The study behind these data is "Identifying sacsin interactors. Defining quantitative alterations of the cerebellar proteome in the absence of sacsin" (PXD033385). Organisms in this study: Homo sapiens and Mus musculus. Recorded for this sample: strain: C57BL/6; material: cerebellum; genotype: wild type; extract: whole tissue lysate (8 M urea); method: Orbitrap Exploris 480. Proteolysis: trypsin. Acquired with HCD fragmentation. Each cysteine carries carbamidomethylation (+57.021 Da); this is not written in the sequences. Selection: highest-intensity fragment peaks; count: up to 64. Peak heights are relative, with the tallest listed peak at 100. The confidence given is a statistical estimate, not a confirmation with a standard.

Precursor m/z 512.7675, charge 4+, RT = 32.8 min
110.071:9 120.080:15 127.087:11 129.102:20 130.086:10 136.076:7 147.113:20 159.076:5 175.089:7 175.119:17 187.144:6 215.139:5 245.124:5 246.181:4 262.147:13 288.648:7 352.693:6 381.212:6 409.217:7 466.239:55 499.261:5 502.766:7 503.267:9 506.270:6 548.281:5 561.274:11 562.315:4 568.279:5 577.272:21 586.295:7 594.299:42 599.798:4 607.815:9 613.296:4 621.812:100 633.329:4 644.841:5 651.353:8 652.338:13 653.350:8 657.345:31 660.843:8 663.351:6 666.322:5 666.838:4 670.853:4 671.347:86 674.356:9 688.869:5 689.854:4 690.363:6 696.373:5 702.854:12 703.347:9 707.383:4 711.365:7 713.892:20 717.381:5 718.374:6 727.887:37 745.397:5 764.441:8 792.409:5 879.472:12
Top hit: NRVESAAQRTEVLQGFSR
How sure: 90%
Not ruled out: nothing close
PTMs: none
Elemental formula: C85H142N30O29
Theoretical neutral mass: 2047.0559 Da
Intensity explained: 55%
Bonds covered: 9 of 17
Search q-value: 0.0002
Source protein: Rap1 GTPase-activating protein 1 (Rap1gap, A2ALS5)
Protein positions: 550-567
Organism: Mus musculus
Fragment ions: 621.812 b11^2 | 671.347 b12^2 | 466.239 y4 | 594.299 y5 | 727.887 b13^2 | 577.272 y5-17 | 175.119 y1 | 120.080 imm(F) | 652.338 y11-17^2 | 288.648 y5-18^2 | 409.217 y3 | 586.295 b5 | 690.363 y6-17 | 696.373 y12^2 | 245.124 y2-17 | 499.261 b4 | 159.076 internal-SA | 568.279 b5-18 | 548.281 b10-18^2 | 613.296 b11-17^2 | 707.383 y6